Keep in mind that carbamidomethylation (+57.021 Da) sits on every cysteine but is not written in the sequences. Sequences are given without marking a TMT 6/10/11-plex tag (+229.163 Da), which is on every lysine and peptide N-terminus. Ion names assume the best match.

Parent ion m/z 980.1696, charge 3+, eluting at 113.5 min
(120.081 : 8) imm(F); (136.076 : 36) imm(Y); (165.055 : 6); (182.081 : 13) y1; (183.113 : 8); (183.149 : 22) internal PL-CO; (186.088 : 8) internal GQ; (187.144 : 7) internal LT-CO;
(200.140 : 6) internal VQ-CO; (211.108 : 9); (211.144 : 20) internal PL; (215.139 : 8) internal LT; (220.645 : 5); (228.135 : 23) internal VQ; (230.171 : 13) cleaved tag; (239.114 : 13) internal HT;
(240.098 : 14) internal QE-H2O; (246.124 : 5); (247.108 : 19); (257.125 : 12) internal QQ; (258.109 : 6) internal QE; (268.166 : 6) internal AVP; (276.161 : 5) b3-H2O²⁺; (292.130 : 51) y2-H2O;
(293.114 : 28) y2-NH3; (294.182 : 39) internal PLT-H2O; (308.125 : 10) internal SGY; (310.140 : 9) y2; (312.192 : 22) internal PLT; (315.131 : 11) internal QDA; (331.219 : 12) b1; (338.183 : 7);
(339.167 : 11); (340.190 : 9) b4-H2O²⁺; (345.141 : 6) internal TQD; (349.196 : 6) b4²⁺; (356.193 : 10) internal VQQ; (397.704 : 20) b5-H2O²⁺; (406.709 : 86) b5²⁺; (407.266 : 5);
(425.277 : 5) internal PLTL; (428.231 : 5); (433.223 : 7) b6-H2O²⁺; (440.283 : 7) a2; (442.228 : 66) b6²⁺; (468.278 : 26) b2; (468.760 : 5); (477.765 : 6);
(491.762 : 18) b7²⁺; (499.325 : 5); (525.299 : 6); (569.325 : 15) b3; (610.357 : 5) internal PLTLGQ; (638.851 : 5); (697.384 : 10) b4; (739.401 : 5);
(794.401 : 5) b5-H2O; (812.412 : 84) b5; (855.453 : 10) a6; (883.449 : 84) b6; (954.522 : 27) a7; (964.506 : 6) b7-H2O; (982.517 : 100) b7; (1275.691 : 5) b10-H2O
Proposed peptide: THTQDAVPLTLGQEFSGYVQQVQY
Certainty: high
PTMs: only the fixed ones | Molecular formula: C129[13C]4H201N32[15N]O42 | Mass error: +5.4 ppm | Cleavages seen: 9 of 23 | Organism: Mus musculus | Precursor neutral mass: 2937.487 Da | Specificity: one end was not made by the enzyme

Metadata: The sample under study is from Mus musculus. The peptides result from digestion with trypsin. The instrument was Orbitrap Fusion Lumos.